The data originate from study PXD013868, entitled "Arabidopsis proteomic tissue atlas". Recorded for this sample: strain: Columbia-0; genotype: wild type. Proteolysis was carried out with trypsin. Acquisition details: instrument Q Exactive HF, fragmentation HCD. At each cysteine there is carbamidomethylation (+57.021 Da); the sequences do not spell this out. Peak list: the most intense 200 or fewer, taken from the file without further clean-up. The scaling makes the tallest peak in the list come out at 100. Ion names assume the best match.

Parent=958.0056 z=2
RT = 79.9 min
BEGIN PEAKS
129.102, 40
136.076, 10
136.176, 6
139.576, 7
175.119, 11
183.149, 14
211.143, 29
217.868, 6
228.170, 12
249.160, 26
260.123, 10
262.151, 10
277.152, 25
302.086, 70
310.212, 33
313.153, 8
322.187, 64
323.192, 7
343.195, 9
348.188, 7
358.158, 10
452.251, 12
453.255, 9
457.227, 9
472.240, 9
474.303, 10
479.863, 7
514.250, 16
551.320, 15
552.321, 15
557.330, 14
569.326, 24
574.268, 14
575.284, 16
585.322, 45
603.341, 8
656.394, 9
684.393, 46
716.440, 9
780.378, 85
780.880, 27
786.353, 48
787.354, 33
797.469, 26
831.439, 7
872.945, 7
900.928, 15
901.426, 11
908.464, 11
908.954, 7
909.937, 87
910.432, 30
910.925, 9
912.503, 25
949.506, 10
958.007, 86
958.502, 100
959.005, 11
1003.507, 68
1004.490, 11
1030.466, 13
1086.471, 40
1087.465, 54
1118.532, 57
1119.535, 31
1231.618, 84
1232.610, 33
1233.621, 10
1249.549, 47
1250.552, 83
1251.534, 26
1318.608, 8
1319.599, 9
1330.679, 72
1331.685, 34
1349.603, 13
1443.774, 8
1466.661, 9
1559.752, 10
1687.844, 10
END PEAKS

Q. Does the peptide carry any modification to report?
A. Yes, list deamidation on N10.

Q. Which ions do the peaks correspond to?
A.
175.119: y1+
262.151: y2+
474.303: y4+
603.341: y5+
716.440: y6+
1003.507: y9+
1118.532: y10+
1231.618: y11+
1330.679: y12+
1443.774: y13+
1687.844: y15+
908.464: y16++
228.170: b2+
343.195: b3+
472.240: b4+
585.322: b5+
684.393: b6+
797.469: b7+
912.503: b8+
211.143: b2-NH3+
557.330: a5+
656.394: a6+
949.506: precursor-NH3++
958.007: precursor++
358.158: int(DEI)
457.227: int(DEIV)
958.502: precursor++ isotope
959.005: precursor++ 2nd isotope
1119.535: y10+ isotope
1232.610: y11+ isotope
1233.621: y11+ 2nd isotope
1331.685: y12+ isotope

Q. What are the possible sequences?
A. {"VKDEIVLDGN(+0.98)DIELVSR": "90%"}

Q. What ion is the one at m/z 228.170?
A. The signal at m/z 228.170 is annotated b2+: the first 2 residues (VK), charge 1+.